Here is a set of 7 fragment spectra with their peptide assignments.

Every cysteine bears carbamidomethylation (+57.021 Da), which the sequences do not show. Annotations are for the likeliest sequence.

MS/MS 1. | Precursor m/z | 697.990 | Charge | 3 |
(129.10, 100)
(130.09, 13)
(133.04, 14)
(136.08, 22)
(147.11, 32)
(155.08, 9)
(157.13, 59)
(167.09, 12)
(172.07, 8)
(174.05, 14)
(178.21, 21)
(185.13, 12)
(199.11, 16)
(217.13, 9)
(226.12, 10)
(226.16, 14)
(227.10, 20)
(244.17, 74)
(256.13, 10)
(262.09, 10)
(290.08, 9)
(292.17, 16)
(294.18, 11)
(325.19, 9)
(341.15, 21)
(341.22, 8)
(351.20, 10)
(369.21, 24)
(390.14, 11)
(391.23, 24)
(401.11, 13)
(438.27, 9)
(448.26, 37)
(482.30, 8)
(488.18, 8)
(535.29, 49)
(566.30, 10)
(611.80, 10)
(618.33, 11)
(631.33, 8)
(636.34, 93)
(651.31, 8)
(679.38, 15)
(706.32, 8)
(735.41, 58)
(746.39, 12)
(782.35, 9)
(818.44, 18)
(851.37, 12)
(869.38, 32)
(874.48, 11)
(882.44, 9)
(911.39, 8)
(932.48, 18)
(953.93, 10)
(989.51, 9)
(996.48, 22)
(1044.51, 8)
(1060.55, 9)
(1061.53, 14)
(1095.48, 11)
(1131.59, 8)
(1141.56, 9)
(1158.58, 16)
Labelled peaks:
  147.11 y1
  294.18 y2
  391.23 y3
  448.26 y4
  535.29 y5
  636.34 y6
  735.41 y7
  882.44 y8
  996.48 y9
  1095.48 b9
  129.10 y1-H2O
  130.09 y1-NH3
  618.33 y6-H2O
  818.44 y8-CH4SO
  932.48 y9-CH4SO
  1061.53 y10-CH4SO
Match: (+42.01)-FGNKW(+15.99)TSSENM(+15.99)VTSGPFK at M+1 0.99
Mods: acetylation on the N-terminus, oxidation on W5 and oxidation on M11; Theoretical neutral mass: 2089.9415 Da

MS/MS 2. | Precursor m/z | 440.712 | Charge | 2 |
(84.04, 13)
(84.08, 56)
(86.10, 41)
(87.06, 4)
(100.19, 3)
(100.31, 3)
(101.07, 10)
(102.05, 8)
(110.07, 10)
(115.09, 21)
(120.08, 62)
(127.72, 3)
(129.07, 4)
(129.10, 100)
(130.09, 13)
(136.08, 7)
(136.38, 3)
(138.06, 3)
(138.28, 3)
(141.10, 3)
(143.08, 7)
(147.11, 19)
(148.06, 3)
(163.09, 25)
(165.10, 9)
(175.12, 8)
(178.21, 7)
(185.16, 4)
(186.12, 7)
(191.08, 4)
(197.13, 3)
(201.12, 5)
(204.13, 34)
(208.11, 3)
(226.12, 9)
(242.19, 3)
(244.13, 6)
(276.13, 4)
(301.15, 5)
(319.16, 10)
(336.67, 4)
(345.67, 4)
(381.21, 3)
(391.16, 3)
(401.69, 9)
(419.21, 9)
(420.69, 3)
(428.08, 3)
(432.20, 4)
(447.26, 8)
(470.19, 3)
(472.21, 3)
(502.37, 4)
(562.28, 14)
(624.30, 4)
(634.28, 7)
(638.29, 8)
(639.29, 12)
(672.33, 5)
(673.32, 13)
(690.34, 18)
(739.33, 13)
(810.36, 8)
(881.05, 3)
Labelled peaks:
  147.11 y1
  204.13 y2
  319.16 y3
  447.26 y4
  562.28 y5
  690.34 y6
  345.67 y6²⁺
  129.10 y1-H2O
  130.09 y1-NH3
  186.12 y2-H2O
  301.15 y3-H2O
  672.33 y6-H2O
  673.32 y6-NH3
  336.67 y6-H2O²⁺
  84.04 imm Q-NH3
  84.08 imm K-NH3
  101.07 imm Q
  120.08 imm F
Match: (+42.01)-FQDKDGK at M+1 0.90
Mods: acetylation on the N-terminus; Theoretical neutral mass: 878.4134 Da

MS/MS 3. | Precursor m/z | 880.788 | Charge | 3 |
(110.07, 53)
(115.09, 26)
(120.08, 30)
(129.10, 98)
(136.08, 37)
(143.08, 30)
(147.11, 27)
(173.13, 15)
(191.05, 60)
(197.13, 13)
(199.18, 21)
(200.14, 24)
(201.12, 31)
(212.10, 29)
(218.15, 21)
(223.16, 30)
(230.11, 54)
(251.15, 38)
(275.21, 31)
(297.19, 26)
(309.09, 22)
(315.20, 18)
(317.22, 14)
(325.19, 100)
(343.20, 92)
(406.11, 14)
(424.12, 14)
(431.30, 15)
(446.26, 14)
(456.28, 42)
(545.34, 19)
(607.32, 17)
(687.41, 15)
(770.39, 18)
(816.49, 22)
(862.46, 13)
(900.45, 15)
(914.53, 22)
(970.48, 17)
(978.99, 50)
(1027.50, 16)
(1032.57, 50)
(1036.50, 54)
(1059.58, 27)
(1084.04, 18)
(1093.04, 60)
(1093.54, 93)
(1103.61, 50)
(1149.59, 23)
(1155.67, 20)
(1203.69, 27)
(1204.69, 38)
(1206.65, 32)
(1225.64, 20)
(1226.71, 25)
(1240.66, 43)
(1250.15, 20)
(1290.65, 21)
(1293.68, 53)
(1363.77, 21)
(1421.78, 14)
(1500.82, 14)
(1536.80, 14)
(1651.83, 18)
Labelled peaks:
  147.11 y1
  275.21 y2
  431.30 y4
  545.34 y5
  816.49 y8
  1059.58 y10
  1206.65 y11
  1293.68 y12
  1421.78 y13
  1536.80 y14
  1651.83 y15
  978.99 y18²⁺
  1036.50 y19²⁺
  1093.04 y20²⁺
  1149.59 y21²⁺
  129.10 y1-H2O
  1027.50 y19-H2O²⁺
  1084.04 y20-H2O²⁺
  201.12 a2
  120.08 imm F
  1093.54 y20²⁺ iso1
Match: (+42.01)-VSLIIDGTFDDKSFNESALNGVKK at M+1 0.99
Mods: acetylation on the N-terminus; Theoretical neutral mass: 2638.3490 Da

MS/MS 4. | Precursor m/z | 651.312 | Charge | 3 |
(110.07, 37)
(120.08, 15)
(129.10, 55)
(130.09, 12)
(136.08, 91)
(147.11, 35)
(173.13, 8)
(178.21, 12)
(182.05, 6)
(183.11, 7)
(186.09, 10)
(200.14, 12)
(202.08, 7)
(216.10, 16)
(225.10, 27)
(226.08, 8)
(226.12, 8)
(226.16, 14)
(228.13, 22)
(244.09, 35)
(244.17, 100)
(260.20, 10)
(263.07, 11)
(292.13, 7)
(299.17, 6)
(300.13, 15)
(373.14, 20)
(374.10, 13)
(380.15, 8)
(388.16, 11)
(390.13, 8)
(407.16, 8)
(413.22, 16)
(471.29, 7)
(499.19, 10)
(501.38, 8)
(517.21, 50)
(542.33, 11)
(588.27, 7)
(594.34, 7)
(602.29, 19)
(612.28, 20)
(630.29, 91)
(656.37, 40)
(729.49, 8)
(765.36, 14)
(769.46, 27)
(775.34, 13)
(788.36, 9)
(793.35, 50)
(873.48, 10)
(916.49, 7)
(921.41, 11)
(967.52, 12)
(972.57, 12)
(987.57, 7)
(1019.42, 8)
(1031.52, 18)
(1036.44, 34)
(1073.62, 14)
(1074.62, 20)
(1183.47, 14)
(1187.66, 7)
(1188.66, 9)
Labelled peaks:
  147.11 y1
  244.17 y2
  471.29 y4
  542.33 y5
  656.37 y6
  769.46 y7
  916.49 y8
  1031.52 y9
  225.10 b2
  388.16 b3
  517.21 b4
  630.29 b5
  793.35 b6
  921.41 b7
  1036.44 b8
  1183.47 b9
  129.10 y1-H2O
  130.09 y1-NH3
  226.16 y2-H2O
  967.52 y9-CH4SO
  499.19 b4-H2O
  612.28 b5-H2O
  775.34 b6-H2O
  1019.42 b8-NH3
  602.29 a5
  765.36 a6
  186.09 int NA
  200.14 int IN-CO
  216.10 int QD-CO
  228.13 int IN
  244.09 int QD
  263.07 int DM(+15.99)
  292.13 int YQ
  299.17 int INA
  300.13 int NAN
  380.15 int SYE
  407.16 int YQD
  413.22 int INAN
  110.07 imm H
  136.08 imm Y
Match: HSYELYQDM(+15.99)INANIPK 0.99
Mods: oxidation on M9; Theoretical neutral mass: 1950.9146 Da

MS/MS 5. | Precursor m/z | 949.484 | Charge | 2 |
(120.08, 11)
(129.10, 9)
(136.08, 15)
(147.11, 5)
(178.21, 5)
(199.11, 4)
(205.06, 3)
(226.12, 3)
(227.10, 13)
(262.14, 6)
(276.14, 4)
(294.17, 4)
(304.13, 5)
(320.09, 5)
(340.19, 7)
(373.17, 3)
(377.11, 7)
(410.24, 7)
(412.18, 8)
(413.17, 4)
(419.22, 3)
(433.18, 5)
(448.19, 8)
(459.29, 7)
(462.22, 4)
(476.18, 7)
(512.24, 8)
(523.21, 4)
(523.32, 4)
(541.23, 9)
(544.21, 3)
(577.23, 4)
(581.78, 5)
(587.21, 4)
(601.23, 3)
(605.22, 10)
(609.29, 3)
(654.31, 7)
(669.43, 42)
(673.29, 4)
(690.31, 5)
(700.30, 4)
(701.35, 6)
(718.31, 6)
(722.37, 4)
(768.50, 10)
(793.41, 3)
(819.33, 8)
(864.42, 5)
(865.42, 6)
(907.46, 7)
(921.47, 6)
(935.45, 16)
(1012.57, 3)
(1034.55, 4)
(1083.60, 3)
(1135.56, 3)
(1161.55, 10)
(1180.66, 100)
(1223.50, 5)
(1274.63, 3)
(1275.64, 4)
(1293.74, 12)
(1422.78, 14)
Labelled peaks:
  147.11 y1
  459.29 y4
  669.43 y6
  768.50 y7
  1012.57 y9
  1083.60 y10
  1180.66 y11
  1293.74 y12
  1422.78 y13
  320.09 b3
  377.11 b4
  476.18 b5
  605.22 b6
  718.31 b7
  129.10 y1-H2O
  412.18 b5-CH4SO
  541.23 b6-CH4SO
  587.21 b6-H2O
  654.31 b7-CH4SO
  700.30 b7-H2O
  448.19 a5
  577.23 a6
  690.31 a7
  205.06 int M(+15.99)G
  304.13 int M(+15.99)GV
  340.19 int EIP
  410.24 int PIAQ
  413.17 int PAED
  433.18 int M(+15.99)GVE
  512.24 int PAEDV
  523.32 int PIAQL
  609.29 int PAEDVP
Match: GDM(+15.99)GVEIPAEDVPIAQLK 0.99
Mods: oxidation on M3; Theoretical neutral mass: 1896.9503 Da

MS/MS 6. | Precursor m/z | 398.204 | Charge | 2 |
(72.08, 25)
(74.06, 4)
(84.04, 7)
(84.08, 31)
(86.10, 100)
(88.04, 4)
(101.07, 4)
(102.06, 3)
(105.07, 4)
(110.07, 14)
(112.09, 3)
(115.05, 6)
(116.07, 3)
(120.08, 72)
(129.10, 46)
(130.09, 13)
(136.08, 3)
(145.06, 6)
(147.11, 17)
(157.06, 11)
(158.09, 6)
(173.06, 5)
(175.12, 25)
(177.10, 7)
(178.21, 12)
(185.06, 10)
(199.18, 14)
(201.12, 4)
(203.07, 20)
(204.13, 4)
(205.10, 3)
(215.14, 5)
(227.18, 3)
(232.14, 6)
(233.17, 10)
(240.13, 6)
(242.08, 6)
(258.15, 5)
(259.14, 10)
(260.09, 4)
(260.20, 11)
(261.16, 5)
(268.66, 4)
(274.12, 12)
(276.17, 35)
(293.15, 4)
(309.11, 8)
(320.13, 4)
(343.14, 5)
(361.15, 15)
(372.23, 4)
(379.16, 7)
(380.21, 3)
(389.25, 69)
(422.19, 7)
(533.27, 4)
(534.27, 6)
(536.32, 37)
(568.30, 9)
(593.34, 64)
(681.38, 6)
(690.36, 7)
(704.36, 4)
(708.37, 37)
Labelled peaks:
  175.12 y1
  276.17 y2
  389.25 y3
  536.32 y4
  268.66 y4²⁺
  593.34 y5
  708.37 y6
  203.07 b2
  260.09 b3
  158.09 y1-NH3
  259.14 y2-NH3
  372.23 y3-NH3
  690.36 y6-H2O
  185.06 b2-H2O
  242.08 b3-H2O
  145.06 int N(+0.98)G-CO
  173.06 int N(+0.98)G
  177.10 int GF-CO
  205.10 int GF
  215.14 int LT
  233.17 int FL-CO
  261.16 int FL
  320.13 int N(+0.98)GF
  74.06 imm T
  86.10 imm L/I
  112.09 imm R-NH3
  120.08 imm F
Match: SN(+0.98)GFLTR 0.99
Mods: deamidation on N2; Theoretical neutral mass: 794.3923 Da

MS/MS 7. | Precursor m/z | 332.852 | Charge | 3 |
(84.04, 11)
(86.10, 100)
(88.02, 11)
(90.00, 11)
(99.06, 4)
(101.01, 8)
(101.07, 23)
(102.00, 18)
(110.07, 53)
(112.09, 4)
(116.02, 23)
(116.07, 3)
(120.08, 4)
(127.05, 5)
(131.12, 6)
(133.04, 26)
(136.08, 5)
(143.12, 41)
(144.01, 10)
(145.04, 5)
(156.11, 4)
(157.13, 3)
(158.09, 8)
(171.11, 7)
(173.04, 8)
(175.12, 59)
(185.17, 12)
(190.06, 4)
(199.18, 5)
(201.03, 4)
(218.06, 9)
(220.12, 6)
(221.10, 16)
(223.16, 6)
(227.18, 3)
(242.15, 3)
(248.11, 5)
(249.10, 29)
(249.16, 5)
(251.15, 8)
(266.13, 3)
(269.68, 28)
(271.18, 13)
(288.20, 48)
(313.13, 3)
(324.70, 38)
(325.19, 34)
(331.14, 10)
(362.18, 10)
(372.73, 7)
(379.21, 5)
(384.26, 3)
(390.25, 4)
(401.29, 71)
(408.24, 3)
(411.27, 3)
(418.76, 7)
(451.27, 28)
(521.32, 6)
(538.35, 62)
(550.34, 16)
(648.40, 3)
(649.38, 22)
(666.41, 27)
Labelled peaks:
  175.12 y1
  288.20 y2
  401.29 y3
  538.35 y4
  269.68 y4²⁺
  158.09 y1-NH3
  271.18 y2-NH3
  384.26 y3-NH3
  521.32 y4-NH3
  199.18 int LL-CO
  223.16 int HL-CO
  227.18 int LL
  251.15 int HL
  451.27 int ISHL
  86.10 imm L/I
  110.07 imm H
  112.09 imm R-NH3
Match: (+42.01)-N(+0.98)TISHLLR 0.85
Mods: acetylation on the N-terminus and deamidation on N1; Theoretical neutral mass: 995.5400 Da

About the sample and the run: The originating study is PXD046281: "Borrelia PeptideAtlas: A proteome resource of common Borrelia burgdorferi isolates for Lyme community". Sampled organism(s): Borreliella burgdorferi. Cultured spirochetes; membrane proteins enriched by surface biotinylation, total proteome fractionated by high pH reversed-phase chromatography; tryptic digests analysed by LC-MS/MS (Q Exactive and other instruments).